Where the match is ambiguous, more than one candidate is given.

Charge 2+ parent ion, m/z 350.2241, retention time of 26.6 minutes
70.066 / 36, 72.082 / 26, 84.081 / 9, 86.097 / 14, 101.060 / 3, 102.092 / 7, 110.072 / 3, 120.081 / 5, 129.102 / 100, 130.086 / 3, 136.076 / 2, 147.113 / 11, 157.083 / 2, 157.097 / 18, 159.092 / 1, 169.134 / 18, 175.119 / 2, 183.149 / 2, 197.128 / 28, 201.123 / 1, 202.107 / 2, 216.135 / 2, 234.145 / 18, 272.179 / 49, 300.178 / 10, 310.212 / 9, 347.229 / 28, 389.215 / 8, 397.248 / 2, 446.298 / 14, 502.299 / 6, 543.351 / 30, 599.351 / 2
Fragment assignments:
- a2, 129.102
- y5++, 272.179
- immonium P, 70.066
- y5, 543.351
- int(VP), 197.128
- y3, 347.229
- immonium V, 72.082
- b2, 157.097
- int(VP-CO), 169.134
- y2, 234.145
- y4, 446.298
- immonium L/I, 86.097
- y1, 147.113
- immonium K-NH3, 84.081
- int(PVI), 310.212
- y1-NH3, 130.086
- int(PVIS), 397.248
- y2-H2O, 216.135
- int(IS), 201.123
Best candidate: GVPVISK - secure
Mods: none
Elemental formula: C32H58N8O9
Monoisotopic mass: 698.4327 Da
Error: +1.4 ppm
Bond coverage: 5 of 6
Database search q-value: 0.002
Protein's organism: Homo sapiens
Precursor neutral mass: 698.434 Da
Peptide ends: one end was not made by the enzyme
Residues the ladder does not order: G1-V2

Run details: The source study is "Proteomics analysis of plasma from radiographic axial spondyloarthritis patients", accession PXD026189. Species: Homo sapiens. Sample conditions: material: depleted plasma; treatment: adalimumab; clinical group: axial spondyloarthritis, non-responder. The peptides come from proteins digested with trypsin. The data come from Q Exactive HF.